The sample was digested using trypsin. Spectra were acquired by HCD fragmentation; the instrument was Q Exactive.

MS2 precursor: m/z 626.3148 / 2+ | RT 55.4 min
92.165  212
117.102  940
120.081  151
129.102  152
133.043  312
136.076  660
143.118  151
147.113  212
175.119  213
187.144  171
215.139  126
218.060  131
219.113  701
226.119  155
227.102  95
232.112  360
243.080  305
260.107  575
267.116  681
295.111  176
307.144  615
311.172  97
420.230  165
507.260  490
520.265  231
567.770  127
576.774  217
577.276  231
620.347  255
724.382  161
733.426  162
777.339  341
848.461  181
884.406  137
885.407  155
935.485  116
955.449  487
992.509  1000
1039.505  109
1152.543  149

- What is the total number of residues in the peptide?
  The peptide has 11 residues.

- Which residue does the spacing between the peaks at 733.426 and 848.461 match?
  The peaks are 115.035 apart, matching asparagine (N) with deamidation with residue mass 115.027.

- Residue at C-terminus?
  The residue is lysine (K).

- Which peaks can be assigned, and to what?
  - y1-H2O, 129.102
- immonium C(cam), 133.043
- y1, 147.113
- a2, 232.112
- b2, 260.107
- y2, 307.144
- y3, 420.230
- y4, 507.260
- y10-H2O^2+, 567.770
- y10^2+, 576.774
- y10^2+ 13C, 577.276
- y5, 620.347
- y6, 733.426
- y7, 848.461
- y8, 935.485
- y9, 992.509
- y10, 1152.543

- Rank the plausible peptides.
  * VC(cam)GSN(deam)LLSIC(cam)K, high, 99%

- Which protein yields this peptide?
  Myelin proteolipid protein (Plp1, P60202), residues 219 to 229.